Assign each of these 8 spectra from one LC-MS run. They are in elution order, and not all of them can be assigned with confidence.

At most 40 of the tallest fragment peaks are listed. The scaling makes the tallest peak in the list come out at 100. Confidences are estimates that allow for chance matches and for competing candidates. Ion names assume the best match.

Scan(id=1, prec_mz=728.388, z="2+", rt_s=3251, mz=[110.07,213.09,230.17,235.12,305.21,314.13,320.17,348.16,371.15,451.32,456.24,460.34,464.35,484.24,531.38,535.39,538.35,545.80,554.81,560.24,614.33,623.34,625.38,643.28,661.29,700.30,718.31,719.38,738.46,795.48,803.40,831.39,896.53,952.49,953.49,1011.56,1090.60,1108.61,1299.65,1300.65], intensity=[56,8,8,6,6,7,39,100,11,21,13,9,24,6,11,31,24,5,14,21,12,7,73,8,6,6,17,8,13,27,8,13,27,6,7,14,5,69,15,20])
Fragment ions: y3 at 625.38, y2 at 538.35, y1 at 451.32, b3 at 718.31, b4 at 831.39, y4 at 738.46, p-H2O^2 at 719.38, a4 at 803.40, b3-H2O at 700.30, tag ion at 305.21
Suggested sequence: [+304.2071]-T[+79.9663]MTISSK[+304.2071]
Confidence: strong, 90%
Modifications: a TMTpro tag on the N-terminus, phosphorylation on T1 and a TMTpro tag on K7; Chemical formula: C47[13C]14H109N10[15N]4O21PS; Backbone bonds with an ion: 4 of 6; Observed mass: 1454.761 Da

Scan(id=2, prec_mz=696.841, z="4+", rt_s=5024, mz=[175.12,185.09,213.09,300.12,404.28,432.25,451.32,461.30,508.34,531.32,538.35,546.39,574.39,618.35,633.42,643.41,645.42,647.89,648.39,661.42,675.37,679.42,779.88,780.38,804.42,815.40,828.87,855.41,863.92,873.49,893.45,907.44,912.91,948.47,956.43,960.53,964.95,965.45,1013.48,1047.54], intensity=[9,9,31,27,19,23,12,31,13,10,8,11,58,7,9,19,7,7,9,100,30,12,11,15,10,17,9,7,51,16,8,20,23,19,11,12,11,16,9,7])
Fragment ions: b4 at 661.42, b3 at 574.39, y18-H3PO4^2 at 863.92, b2 at 461.30, PD internal at 213.09, y7 at 675.37, SPD internal at 300.12, y4 at 432.25, y18^2 at 912.91, y19-H3PO4^2 at 907.44, b1 at 404.28, b4-H2O at 643.41, y10 at 948.47, y17-H3PO4^2 at 815.40, y20-H3PO4^2+i at 965.45, b6 at 873.49, y16-H3PO4^2+i at 780.38, b7 at 960.53, y16-H3PO4^2 at 779.88, a3 at 546.39, y20-H3PO4^2 at 964.95, y19^2 at 956.43, y8 at 804.42, y5 at 531.32, y1 at 175.12, y21-H3PO4^2 at 1013.48, a4 at 633.42, y16^2 at 828.87, SP internal at 185.09, y6 at 618.35, y11 at 1047.54
Suggested sequence: [+304.2071]-VGLSPDSPAGDRNS[+79.9663]VGSEGSVGSIR
Confidence: strong, 95%
Modifications: a TMTpro tag on the N-terminus and phosphorylation on S14; Chemical formula: C105[13C]7H188N33[15N]2O45P; Backbone bonds with an ion: 15 of 24; Observed mass: 2783.335 Da

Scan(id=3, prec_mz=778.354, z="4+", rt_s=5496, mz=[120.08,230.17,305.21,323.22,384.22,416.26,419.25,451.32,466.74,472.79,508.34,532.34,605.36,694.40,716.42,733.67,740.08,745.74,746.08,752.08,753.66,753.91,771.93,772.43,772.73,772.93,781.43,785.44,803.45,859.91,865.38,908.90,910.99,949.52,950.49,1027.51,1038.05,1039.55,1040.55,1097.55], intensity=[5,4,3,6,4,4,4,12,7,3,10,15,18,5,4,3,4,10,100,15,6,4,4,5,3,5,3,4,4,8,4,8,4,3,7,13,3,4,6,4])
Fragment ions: b2 at 532.34, y1 at 451.32, y2 at 508.34, y15-H3PO4^2 at 908.90, b6 at 950.49, imm(F) at 120.08, y4 at 694.40, b7 at 1097.55, b5 at 803.45, b4 at 716.42, y14-H3PO4^2 at 865.38, b1 at 419.25, b5-H2O at 785.44, tag ion at 305.21, y7 at 949.52, y5 at 781.43
Suggested sequence: [+304.2071]-NLPSSM[+15.9949]FVSS[+79.9663]DDASRS[+79.9663]PASGEGK[+304.2071]
Confidence: weak, 40%
Other contenders: [+304.2071]-NLPSSM[+15.9949]FVSSDDAS[+79.9663]RS[+79.9663]PASGEGK[+304.2071] - very weak, 35%; [+304.2071]-NLPSSM[+15.9949]FVSS[+79.9663]DDAS[+79.9663]RSPASGEGK[+304.2071] - very weak, 10%; [+304.2071]-NLPSSM[+15.9949]FVS[+79.9663]SDDASRS[+79.9663]PASGEGK[+304.2071] - very weak, 5%
The site of the modification is ambiguous.
Observed mass: 3109.387 Da

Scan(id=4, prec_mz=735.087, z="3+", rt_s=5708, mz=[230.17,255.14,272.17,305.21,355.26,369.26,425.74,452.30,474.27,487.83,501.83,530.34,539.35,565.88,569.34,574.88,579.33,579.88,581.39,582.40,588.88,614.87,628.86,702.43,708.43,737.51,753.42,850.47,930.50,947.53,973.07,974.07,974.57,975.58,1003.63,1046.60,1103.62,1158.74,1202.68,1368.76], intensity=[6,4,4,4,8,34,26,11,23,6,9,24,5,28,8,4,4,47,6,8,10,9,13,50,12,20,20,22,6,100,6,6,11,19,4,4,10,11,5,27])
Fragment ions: y9 at 947.53, p-H3PO4^3 at 702.43, b6-H3PO4^2 at 579.88, b1^2 at 369.26, y14-H3PO4 at 1368.76, y8^2 at 425.74, b5-H3PO4^2 at 530.34, y9^2 at 474.27, y8 at 850.47, b1 at 737.51, y7 at 753.42, b6^2 at 628.86, b3-H3PO4^2 at 452.30, b6-H3PO4 at 1158.74, y11 at 1103.62, b4-H3PO4^2 at 501.83, y5 at 569.34, y9-NH3 at 930.50, y12 at 1202.68, tag ion at 305.21, y2 at 272.17, y2-NH3 at 255.14, y10 at 1046.60, b5^2 at 579.33
Suggested sequence: [+304.2071]-K[+304.2071]PS[+79.9663]VGVPPPSPSLPR
Confidence: very strong, 99%
Modifications: a TMTpro tag on the N-terminus, a TMTpro tag on K1 and phosphorylation on S3; Chemical formula: C85[13C]14H166N21[15N]4O28P; Backbone bonds with an ion: 9 of 14; Observed mass: 2202.239 Da

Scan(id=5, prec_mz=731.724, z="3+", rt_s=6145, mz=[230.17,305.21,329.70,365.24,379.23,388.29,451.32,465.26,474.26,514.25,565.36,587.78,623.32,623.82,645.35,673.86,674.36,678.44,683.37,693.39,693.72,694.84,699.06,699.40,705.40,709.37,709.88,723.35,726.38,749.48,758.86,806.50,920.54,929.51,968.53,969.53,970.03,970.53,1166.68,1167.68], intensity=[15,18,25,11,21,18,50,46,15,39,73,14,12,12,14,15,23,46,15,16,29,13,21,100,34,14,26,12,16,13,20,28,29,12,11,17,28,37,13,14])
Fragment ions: y2 at 565.36, y1 at 451.32, b6-H3PO4^2 at 465.26, y3 at 678.44, b6^2 at 514.25, y6 at 920.54, y5 at 806.50, b3-H3PO4^2 at 329.70, b10-H3PO4^2+i at 674.36, p-H3PO4^3 at 699.06, b4-H3PO4^2 at 379.23, tag ion at 305.21, b10-H3PO4^2 at 673.86, b9-H3PO4^2 at 645.35, b7^2 at 587.78, b11-H3PO4^2 at 709.37, y8+i at 1167.68, y4 at 749.48, y8 at 1166.68, b6-H3PO4 at 929.51
Suggested sequence: [+304.2071]-RQS[+79.9663]VGDFVNGALNK[+304.2071]
Confidence: strong, 95%
Modifications: a TMTpro tag on the N-terminus, phosphorylation on S3 and a TMTpro tag on K14; Chemical formula: C80[13C]14H156N23[15N]4O30P; Backbone bonds with an ion: 8 of 13; Observed mass: 2192.150 Da

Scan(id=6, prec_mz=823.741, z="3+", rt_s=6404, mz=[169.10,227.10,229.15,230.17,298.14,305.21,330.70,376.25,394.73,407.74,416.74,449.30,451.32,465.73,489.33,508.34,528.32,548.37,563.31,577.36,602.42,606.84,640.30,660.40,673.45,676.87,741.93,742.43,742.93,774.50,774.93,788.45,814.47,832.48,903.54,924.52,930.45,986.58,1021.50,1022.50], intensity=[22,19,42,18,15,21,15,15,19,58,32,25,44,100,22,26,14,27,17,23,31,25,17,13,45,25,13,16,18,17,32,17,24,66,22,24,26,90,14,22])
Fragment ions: y6^2 at 465.73, b7-H3PO4 at 986.58, y6-H3PO4 at 832.48, b4 at 673.45, y1 at 451.32, y6-H3PO4^2 at 416.74, b3 at 602.42, y2 at 508.34, y6 at 930.45, y3-H3PO4 at 577.36, b2 at 489.33, b6 at 903.54, AP internal at 169.10, tag ion at 305.21, PE internal at 227.10, b5 at 774.50, PEA internal at 298.14, b1 at 376.25
Suggested sequence: [+304.2071]-ALLATET[+79.9663]PEASAPGTS[+79.9663]GK[+304.2071]
Confidence: strong, 90%
Other contenders: [+304.2071]-ALLATET[+79.9663]PEASAPGT[+79.9663]SGK[+304.2071] - very weak, 5%
The site of the modification is ambiguous.
Modifications: a TMTpro tag on the N-terminus, phosphorylation on T7, phosphorylation on S16 and a TMTpro tag on K18; Chemical formula: C88[13C]14H173N21[15N]4O40P2; Backbone bonds with an ion: 9 of 17; Observed mass: 2468.201 Da

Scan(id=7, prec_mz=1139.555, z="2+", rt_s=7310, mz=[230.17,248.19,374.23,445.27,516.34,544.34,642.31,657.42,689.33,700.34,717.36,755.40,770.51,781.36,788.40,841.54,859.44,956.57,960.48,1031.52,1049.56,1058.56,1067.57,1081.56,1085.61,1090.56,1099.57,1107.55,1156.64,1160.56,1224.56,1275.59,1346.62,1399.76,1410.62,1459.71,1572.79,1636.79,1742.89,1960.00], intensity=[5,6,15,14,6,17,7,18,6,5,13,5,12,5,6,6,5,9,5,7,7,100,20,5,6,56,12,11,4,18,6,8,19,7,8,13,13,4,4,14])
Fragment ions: p-H3PO4^2 at 1090.56, y13-CH4SO at 1346.62, y11-CH4SO at 1160.56, b4-H3PO4 at 657.42, b3-H3PO4 at 544.34, b2-H3PO4 at 445.27, y6-CH4SO at 717.36, y15-CH4SO at 1572.79, y14-CH4SO at 1459.71, b5-H3PO4 at 770.51, p-CH4SO^2 at 1107.55, b7-H3PO4 at 956.57, y12-CH4SO at 1275.59, y13 at 1410.62, y10-CH4SO at 1031.52, b3 at 642.31, b12-H3PO4 at 1399.76, b8-H3PO4 at 1085.61, y11 at 1224.56, b6-H3PO4 at 841.54, y7-CH4SO at 788.40, y6 at 781.36, b4 at 755.40, y8-CH4SO at 859.44, y9-CH4SO at 960.48, y15 at 1636.79, b9-H3PO4 at 1156.64, y17-CH4SO at 1742.89
Suggested sequence: [+304.2071]-S[+79.9663]AVLLADEATAAPM[+15.9949]FTNR
Confidence: very strong, 99%
Modifications: a TMTpro tag on the N-terminus, phosphorylation on S1 and oxidation on M14; Chemical formula: C89[13C]7H158N23[15N]2O34PS; Backbone bonds with an ion: 5 of 17; Observed mass: 2277.095 Da

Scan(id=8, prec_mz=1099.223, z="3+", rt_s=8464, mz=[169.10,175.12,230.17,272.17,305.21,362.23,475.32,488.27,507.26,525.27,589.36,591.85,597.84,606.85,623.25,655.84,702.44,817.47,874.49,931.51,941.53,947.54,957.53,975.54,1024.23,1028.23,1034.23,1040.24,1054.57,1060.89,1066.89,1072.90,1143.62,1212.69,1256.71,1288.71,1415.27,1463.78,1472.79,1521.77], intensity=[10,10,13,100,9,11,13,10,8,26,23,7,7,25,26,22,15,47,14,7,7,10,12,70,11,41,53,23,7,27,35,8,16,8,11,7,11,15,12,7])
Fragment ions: y2 at 272.17, b7 at 975.54, b5 at 817.47, y5 at 623.25, y5-H3PO4 at 525.27, y9-H3PO4^2 at 606.85, b3 at 589.36, y9^2 at 655.84, b9 at 1143.62, b4 at 702.44, b6 at 874.49, b2 at 475.32, b7-H2O at 957.53, b10 at 1256.71, b1 at 362.23, a7 at 947.54, y1 at 175.12, PA internal at 169.10, tag ion at 305.21, y9-H3PO4 at 1212.69, b8-H2O at 1054.57
Suggested sequence: [+304.2071]-GLNLDGTPALSTLGGFS[+79.9663]PASK[+304.2071]PSS[+79.9663]PR
Confidence: moderate, 75%
Other contenders: [+304.2071]-GLNLDGTPALS[+79.9663]TLGGFSPASK[+304.2071]PSS[+79.9663]PR - very weak, 10%; [+304.2071]-GLNLDGTPALST[+79.9663]LGGFSPASK[+304.2071]PSS[+79.9663]PR - very weak, 5%; [+304.2071]-GLNLDGTPALSTLGGFS[+79.9663]PASK[+304.2071]PS[+79.9663]SPR - very weak, 5%
The site of the modification is ambiguous.
Observed mass: 3294.647 Da

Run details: Phosphoproteomics runs (pSer/pThr/pTyr) of TMT-labelled multiplexed samples, acquired in several TMT batches, each fractionated before LC-MS. TMT-labelled peptides enriched for phosphopeptides (pS/pT/pY), fractionated, analysed by LC-MS with a 180 min gradient. The sample: fraction: 6. Enzyme used for proteolysis: trypsin. MS2 fragmentation method: HCD.